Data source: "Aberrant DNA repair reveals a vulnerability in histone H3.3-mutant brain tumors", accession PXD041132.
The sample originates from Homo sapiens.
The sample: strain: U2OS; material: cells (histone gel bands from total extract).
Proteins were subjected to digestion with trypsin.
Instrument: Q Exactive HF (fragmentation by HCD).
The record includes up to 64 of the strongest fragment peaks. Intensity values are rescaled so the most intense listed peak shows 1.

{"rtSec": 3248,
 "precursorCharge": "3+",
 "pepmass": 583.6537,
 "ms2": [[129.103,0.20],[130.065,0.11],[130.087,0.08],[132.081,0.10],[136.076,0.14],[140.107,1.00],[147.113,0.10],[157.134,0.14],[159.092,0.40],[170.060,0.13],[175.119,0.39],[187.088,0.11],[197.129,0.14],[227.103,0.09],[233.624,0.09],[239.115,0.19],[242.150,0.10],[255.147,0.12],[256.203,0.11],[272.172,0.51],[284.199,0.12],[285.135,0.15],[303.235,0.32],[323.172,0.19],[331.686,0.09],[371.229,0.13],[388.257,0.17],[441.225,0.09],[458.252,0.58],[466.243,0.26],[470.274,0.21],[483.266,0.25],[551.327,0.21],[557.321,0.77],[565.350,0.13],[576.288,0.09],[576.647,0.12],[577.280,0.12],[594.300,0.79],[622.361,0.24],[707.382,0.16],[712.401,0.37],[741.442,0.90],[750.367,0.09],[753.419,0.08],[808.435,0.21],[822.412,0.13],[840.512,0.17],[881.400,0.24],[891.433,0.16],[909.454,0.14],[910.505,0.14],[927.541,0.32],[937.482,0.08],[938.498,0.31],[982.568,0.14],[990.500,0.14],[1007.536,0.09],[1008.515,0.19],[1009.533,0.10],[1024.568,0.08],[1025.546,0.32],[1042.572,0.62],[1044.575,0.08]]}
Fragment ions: 175.119 [y1] | 272.172 [y2] | 458.252 [y3] | 557.321 [y4] | 741.442 [y5] | 371.229 [y5 2+] | 840.512 [y6] | 927.541 [y7] | 1042.572 [y8] | 239.115 [b2] | 466.243 [b4] | 233.624 [b4 2+] | 594.300 [b5] | 707.382 [b6] | 822.412 [b7] | 1008.515 [b9] | 255.147 [y2-NH3] | 441.225 [y3-NH3] | 1024.568 [y8-H2O] | 1025.546 [y8-NH3] | 576.288 [b5-H2O] | 577.280 [b5-NH3] | 891.433 [b8-H2O] | 990.500 [b9-H2O] | 242.150 [int(QI)] | 256.203 [int(VK[Propionyl]-CO)] | 284.199 [int(VK[Propionyl])] | 470.274 [int(K[Propionyl]VW)] | 159.092 [W immonium]
Top hit: HTLNQIDSVK[Propionyl]VWPR
Posterior probability: 0.90
Not ruled out: none found
Modifications: propionylation on K10 | Formula: C79H125N23O22 | Mass error: +1.3 ppm | Explained intensity: 57% | Bonds covered: 11 of 13 | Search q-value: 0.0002 | From protein: Alpha-2-HS-glycoprotein (AHSG, P12763) | Organism: Bos taurus | Precursor neutral mass: 1747.939 Da | Residues the ladder does not order: H1-T2, L3-N4